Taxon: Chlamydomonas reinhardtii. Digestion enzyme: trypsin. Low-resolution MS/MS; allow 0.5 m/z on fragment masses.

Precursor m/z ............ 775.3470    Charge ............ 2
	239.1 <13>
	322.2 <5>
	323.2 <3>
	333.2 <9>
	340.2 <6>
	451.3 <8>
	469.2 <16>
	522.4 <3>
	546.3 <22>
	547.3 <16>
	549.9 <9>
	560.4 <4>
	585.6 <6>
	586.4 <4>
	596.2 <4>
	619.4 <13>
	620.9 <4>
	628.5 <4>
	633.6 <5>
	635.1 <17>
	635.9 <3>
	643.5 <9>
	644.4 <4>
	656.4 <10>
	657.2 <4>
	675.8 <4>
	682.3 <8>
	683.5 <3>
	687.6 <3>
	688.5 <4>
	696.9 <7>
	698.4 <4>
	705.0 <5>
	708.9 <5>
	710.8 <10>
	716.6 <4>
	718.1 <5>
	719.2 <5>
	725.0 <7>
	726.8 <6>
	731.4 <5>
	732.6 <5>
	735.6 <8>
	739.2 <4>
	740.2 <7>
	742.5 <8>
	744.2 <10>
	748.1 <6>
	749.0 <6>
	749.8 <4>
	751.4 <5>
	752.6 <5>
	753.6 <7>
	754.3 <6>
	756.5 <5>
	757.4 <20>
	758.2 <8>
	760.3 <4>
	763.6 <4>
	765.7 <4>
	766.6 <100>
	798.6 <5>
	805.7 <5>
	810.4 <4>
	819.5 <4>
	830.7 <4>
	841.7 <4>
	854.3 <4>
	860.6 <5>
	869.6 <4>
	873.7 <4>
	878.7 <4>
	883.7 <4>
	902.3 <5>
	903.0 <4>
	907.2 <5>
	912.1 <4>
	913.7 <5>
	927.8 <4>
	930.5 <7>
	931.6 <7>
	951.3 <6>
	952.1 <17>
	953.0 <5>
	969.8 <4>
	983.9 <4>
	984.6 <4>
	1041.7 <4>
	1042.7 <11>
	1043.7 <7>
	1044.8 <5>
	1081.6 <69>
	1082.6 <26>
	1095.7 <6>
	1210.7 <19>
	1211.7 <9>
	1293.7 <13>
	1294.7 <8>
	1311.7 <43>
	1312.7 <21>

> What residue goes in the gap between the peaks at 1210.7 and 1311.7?
With a residue mass of 101.0, threonine (T) matches the gap of 101.0.

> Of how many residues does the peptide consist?
It contains 13 residues.

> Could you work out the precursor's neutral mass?
Neutral mass = 2 × (m/z − 1.00728) = 1548.679 Da.

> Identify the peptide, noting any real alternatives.
#1 THTEPSYDLAMER (secure, 99%)

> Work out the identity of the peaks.
239.1 b2 | 322.2 b3-H2O | 340.2 b3 | 451.3 b4-H2O | 469.2 b4 | 619.4 y5 | 656.4 y11^2 | 766.6 prec-H2O^2 | 984.6 y8 | 1081.6 y9 | 1082.6 y9 13C | 1210.7 y10 | 1211.7 y10 13C | 1293.7 y11-H2O | 1311.7 y11 | 1312.7 y11 13C

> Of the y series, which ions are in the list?
y5, y8, y9, y10 and y11.

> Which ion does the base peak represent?
m/z 766.6 is due to prec-H2O^2, that is, the whole peptide after loss of water.

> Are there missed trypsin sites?
None were missed.

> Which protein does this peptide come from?
Acyl-coenzyme A oxidase (CHLRE_16g689050v5, A0A2K3CU56), residues 26 to 38.